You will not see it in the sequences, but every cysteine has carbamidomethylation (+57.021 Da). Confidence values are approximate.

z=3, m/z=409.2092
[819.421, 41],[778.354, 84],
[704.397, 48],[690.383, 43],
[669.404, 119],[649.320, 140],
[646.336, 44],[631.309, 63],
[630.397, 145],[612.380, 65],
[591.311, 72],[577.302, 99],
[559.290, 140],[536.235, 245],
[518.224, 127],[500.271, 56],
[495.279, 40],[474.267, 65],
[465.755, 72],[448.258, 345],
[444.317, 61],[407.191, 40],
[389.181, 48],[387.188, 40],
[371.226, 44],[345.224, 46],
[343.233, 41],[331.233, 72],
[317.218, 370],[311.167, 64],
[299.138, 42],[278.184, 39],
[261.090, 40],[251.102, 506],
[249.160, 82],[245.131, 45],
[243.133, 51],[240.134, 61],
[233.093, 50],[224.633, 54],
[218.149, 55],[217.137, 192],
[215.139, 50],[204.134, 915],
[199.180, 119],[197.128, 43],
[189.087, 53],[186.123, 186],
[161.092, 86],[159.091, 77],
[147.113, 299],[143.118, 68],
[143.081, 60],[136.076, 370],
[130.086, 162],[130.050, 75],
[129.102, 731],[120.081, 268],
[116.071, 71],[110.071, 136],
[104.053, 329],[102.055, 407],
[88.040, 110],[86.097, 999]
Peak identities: 147.113 = y1+ +K, 204.134 = y2+ +G, 317.218 = y3+ +I, 448.258 = y4+ +M, 224.633 = y4++, 577.302 = y5+ +E, 690.383 = y6+ +L, 819.421 = y7+ +E, 474.267 = y8++ +K, 407.191 = b3+ +DYK, 536.235 = b4+ +E, 649.320 = b5+ +L, 778.354 = b6+ +E, 129.102 = y1-H2O+, 130.086 = y1-NH3+, 186.123 = y2-H2O+, 559.290 = y5-H2O+, 465.755 = y8-NH3++, 261.090 = b2-H2O+, 389.181 = b3-H2O+, 518.224 = b4-H2O+, 631.309 = b5-H2O+, 88.040 = a1+, 251.102 = a2+, 215.139 = int. EL-CO, 217.137 = int. MI-CO, 243.133 = int. EL, 245.131 = int. MI, 371.226 = int. KEL, 500.271 = int. KELE, 86.097 = Imm-L/I, 102.055 = Imm-E, 104.053 = Imm-M, 136.076 = Imm-Y
Call: DYKELEMIGK
Reliability: 0.99
Modifications: none
Chemical formula: C54H88N12O18S
Cleavages seen: 8 of 9
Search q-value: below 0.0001
Protein's organism: Nezara viridula
Order taken from the database: D1-Y2

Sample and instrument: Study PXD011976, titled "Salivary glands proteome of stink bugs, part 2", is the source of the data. The specimen is from Nezara viridula. Conditions of this sample: material: salivary glands; sex and stage: mature female; extract: soluble protein extract, trypsin digest. The protease used was trypsin. Mass spectrometer used: Q Exactive Plus.